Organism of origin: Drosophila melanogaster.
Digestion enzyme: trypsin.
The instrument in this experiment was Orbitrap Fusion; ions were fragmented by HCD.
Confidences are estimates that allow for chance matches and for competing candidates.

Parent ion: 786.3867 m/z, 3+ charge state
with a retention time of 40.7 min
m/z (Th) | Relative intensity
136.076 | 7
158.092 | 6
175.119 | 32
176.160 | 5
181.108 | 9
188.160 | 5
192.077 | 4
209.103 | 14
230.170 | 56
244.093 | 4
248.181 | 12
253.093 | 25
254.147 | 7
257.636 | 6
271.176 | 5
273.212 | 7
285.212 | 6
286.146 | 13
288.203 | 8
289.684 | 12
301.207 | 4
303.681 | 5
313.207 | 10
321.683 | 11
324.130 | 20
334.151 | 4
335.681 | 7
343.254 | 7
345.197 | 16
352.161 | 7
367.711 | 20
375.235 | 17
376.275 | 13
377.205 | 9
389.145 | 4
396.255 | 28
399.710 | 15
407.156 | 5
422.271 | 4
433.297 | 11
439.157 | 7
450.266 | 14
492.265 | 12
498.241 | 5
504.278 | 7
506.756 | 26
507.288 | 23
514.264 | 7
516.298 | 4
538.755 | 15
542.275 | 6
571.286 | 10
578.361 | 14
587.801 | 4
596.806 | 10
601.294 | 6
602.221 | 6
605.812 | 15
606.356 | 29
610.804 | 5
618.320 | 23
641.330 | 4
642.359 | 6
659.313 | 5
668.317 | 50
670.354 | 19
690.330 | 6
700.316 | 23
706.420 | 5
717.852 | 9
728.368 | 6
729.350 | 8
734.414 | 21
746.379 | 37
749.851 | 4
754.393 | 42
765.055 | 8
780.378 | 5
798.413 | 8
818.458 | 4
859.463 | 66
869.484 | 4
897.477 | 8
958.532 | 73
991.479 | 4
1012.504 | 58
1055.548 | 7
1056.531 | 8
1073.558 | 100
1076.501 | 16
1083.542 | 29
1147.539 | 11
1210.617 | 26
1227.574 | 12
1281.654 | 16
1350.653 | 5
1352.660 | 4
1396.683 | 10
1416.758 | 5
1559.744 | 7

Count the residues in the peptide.
18 residues.

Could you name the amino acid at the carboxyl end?
R, arginine.

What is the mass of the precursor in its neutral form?
2356.138 Da, which is the difference m/z − 1.00728 multiplied by 3.

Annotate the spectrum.
175.119 -> y1 +R, 288.203 -> y2 +L, 375.235 -> y3 +S, 504.278 -> y4 +E, 618.320 -> y5 +N, 746.379 -> y6 +Q, 859.463 -> y7 +L, 958.532 -> y8 +V, 1073.558 -> y9 +D, 1210.617 -> y10 +H, 605.812 -> y10++, 1281.654 -> y11 +A, 641.330 -> y11++, 1396.683 -> y12 +D, 1559.744 -> y13 +Y, 780.378 -> y13++, 377.205 -> b1 +[TMT6plex]-M[Oxidation], 514.264 -> b2 +H, 257.636 -> b2++, 571.286 -> b3 +G, 286.146 -> b3++, 670.354 -> b4 +V, 335.681 -> b4++, 798.413 -> b5 +Q, 399.710 -> b5++, 1076.501 -> b7 +YD, 538.755 -> b7++, 1147.539 -> b8 +A, 700.316 -> b10++ +HD, 749.851 -> b11++ +V, 158.092 -> y1-NH3, 271.176 -> y2-NH3, 601.294 -> y5-NH3, 728.368 -> y6-H2O, 729.350 -> y6-NH3, 1055.548 -> y9-H2O, 1056.531 -> y9-NH3, 596.806 -> y10-H2O++, 690.330 -> y12-NH3++, 450.266 -> b2-CH4SO, 507.288 -> b3-CH4SO, 606.356 -> b4-CH4SO, 734.414 -> b5-CH4SO, 897.477 -> b6-CH4SO, 1012.504 -> b7-CH4SO, 1083.542 -> b8-CH4SO, 642.359 -> a4, 765.055 -> precursor-CH4SO+++, 181.108 -> AH-CO internal, 209.103 -> AH internal, 244.093 -> NE internal, 253.093 -> HD internal, 324.130 -> DAH internal, 352.161 -> HDV internal, 407.156 -> QYD internal, 439.157 -> DAHD internal, 136.076 -> immonium Y, 230.170 -> cleaved tag

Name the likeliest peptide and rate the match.
[TMT6plex]-M[Oxidation]HGVQYDAHDVLQNESLR - 99%

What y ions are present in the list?
y1, y2, y3, y4, y5, y6, y7, y8, y9, y10, y11, y12 and y13.